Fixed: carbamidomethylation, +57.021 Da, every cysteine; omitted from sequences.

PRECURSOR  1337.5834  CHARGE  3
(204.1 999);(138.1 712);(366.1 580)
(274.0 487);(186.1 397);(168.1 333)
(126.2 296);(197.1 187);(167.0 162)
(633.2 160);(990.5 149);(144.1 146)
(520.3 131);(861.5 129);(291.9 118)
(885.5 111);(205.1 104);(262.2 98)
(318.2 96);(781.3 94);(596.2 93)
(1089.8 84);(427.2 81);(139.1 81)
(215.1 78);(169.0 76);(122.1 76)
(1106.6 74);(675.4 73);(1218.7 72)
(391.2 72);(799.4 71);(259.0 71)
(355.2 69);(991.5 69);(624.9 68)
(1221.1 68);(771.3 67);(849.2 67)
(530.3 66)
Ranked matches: none found

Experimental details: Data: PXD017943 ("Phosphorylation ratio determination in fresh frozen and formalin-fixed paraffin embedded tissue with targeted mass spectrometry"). The material is from Homo sapiens. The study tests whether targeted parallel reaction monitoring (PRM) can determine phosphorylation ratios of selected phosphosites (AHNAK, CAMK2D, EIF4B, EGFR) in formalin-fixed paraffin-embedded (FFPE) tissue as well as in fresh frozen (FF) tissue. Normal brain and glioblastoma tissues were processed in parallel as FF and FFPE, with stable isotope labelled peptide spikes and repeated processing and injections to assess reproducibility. Measured on Orbitrap Fusion Lumos. Fragment tolerance: 0.5 m/z.